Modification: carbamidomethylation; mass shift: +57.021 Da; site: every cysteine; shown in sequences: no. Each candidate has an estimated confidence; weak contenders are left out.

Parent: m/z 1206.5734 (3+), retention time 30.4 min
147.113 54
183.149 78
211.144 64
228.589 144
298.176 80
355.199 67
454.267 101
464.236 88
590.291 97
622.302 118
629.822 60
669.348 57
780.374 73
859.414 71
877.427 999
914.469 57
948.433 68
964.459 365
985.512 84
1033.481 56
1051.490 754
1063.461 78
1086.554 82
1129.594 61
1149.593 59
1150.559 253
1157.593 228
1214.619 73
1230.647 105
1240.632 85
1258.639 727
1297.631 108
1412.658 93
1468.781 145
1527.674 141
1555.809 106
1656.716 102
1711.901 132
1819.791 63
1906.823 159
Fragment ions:
147.113: y1+
183.149: internal PL-CO
211.144: internal PL
298.176: internal PLS
355.199: internal PLSG
454.267: internal PLSGV
464.236: y4+
590.291: b6+
622.302: y6+
629.822: b13++
669.348: b14-H2O++
780.374: y8+
859.414: y9-H2O+
877.427: y9+
914.469: b9+
964.459: y10+
985.512: b10+
1033.481: y11-H2O+
1051.490: y11+
1086.554: b11+
1129.594: a12+
1150.559: y12+
1157.593: b12+
1230.647: a13+
1240.632: b13-H2O+
1258.639: b13+
1297.631: y13+
1412.658: y14+
1468.781: b15+
1527.674: y15+
1555.809: b16+
1656.716: y16+
1711.901: b18+
1819.791: y17+
1906.823: y18+
Top hit: GTSTSRPLNATATPLSGVSYEDDFVSSPGTGTSTEK
Conf.: 0.99
Mods: none; Chemical formula: C152H241N41O61; Calculated monoisotopic mass: 3616.7017 Da; Precursor error: -0.9 ppm; Matched intensity: 93%; Backbone bonds with an ion: 22 of 35; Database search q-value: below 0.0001; From protein: Centrosome-associated protein 350 (CEP350, Q5VT06); Protein positions: 1087-1122; Organism: Homo sapiens; Residues the ladder does not order: G1-R6, P7-N9, P14-L15, G17-V18, G29-T30, G31-T32, S33-E35

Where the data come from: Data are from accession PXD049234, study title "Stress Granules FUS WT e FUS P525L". Organism(s): Homo sapiens. Recorded for this sample: material: stress granule immunoprecipitate; genotype: FUS P525L; treatment: anti-GFP pull-down (GFP-G3BP1); stress: sodium arsenite 0.5 mM. Proteolytic enzyme: trypsin. Instrument: Orbitrap Exploris 480; fragmentation: HCD.